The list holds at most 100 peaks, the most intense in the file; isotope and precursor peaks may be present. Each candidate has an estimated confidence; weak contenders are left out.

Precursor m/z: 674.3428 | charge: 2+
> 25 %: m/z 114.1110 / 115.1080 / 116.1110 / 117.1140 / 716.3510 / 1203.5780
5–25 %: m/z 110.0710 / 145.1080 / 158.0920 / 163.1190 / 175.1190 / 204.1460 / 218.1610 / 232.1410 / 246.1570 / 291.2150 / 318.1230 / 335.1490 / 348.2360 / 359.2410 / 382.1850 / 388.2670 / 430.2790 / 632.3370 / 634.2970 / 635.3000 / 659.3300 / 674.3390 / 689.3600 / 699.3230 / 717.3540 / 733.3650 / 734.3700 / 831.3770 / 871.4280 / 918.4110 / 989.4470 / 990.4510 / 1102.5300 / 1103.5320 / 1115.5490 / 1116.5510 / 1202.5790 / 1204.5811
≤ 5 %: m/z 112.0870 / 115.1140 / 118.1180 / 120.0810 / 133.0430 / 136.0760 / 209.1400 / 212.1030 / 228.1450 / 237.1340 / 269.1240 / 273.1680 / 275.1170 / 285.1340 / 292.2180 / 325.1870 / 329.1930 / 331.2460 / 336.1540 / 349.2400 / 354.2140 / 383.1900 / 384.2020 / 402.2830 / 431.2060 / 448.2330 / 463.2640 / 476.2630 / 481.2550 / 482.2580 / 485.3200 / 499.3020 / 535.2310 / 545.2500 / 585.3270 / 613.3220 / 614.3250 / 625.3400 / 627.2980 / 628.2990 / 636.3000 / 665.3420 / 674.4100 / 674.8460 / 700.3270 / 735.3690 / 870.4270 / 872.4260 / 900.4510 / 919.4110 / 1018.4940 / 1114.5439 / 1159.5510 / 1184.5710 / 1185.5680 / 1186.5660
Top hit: [iTRAQ4plex]-TLASN[Deamidated]GPNLC[Carbamidomethyl]R, almost certain
Mods: an iTRAQ 4-plex tag on the N-terminus, deamidation on N5 and carbamidomethylation on C10; Calculated monoisotopic mass: 1346.6734 Da; Precursor error: -1.8 ppm; Neutral mass: 1346.671 Da; Residues the ladder does not order: P7-N8
Matched peaks:
ion	m/z
immonium R-NH3	112.0870
reporter ion	114.1110
reporter ion	115.1080
reporter ion	115.1140
reporter ion	116.1110
reporter ion	117.1140
reporter ion 13C	118.1180
immonium C(cam)	133.0430
tag ion	145.1080
y1-NH3	158.0920
y1	175.1190
int(PN)	212.1030
a1	218.1610
b1	246.1570
int(GPN)	269.1240
y2-NH3	318.1230
int(PNL)	325.1870
a2	331.2460
y2	335.1490
y2 13C	336.1540
b2	359.2410
a3	402.2830
b3	430.2790
y3-NH3	431.2060
y3	448.2330
b4-H2O	499.3020
y4-NH3	545.2500
b5-H2O	614.3250
b5	632.3370
y5	659.3300
parent-H2O²⁺	665.3420
parent²⁺	674.3390
parent²⁺ 13C	674.8460
b6	689.3600
y6-NH3	699.3230
y6-NH3 13C	700.3270
y6	716.3510
y6 13C	717.3540
y7	831.3770
b8	900.4510
y8	918.4110
y8 13C	919.4110
y9	989.4470
y9 13C	990.4510
y10	1102.5300
y10 13C	1103.5320

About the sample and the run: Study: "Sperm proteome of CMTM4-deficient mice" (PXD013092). Taxonomy: Mus musculus. The peptides come from proteins digested with trypsin. Instrument: Q Exactive.